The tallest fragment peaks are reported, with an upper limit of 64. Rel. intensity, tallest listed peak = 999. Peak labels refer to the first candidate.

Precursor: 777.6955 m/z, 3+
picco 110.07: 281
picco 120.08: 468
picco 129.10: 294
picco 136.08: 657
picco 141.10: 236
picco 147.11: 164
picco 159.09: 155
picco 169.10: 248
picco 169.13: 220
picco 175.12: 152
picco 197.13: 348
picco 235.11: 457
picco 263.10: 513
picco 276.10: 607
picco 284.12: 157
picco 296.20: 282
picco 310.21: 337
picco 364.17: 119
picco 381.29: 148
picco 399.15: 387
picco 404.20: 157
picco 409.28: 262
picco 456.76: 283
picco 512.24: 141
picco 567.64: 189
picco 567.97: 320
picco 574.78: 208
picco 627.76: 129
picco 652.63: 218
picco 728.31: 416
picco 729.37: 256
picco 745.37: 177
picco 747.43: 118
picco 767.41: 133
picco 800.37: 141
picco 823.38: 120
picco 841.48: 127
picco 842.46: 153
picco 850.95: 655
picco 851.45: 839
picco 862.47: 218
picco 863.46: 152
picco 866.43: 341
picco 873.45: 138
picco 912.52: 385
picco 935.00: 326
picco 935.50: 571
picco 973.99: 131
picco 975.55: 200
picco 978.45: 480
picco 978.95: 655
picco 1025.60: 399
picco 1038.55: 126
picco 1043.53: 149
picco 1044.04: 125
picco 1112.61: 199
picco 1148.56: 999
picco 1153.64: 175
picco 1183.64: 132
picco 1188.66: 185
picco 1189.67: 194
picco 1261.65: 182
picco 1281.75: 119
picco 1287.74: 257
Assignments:
- y16 2+ iso1, 978.95
- b2, 263.10
- y16 2+, 978.45
- imm. F, 120.08
- a2, 235.11
- y1-H2O, 129.10
- imm. H, 110.07
- y16 3+, 652.63
- y1, 147.11
- b7-H2O 2+, 404.20
- imm. W, 159.09
- y7, 800.37
- y3, 364.17
Best match: DFLPQSHMIEWFAEHVC(+57.02)GK, probability 90%
Mods: carbamidomethylation on C17
Elemental formula: C106H151N27O29S2
Calculated mass: 2330.0612 Da
Precursor error: +1.5 ppm
Matched intensity: 23%
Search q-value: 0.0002
Order taken from the database: D1-F2, P4-F12, A13-V16, C17-G18

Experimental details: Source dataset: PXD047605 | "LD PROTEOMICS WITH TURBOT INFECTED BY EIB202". The sample was taken from Scophthalmus maximus. Conditions of this sample: material: liver lipid droplets; time: 48 hours post-injection; treatment: PBS injection (control). The proteins had been digested by trypsin. Tandem mass spectra were obtained on Q Exactive HF by means of HCD fragmentation.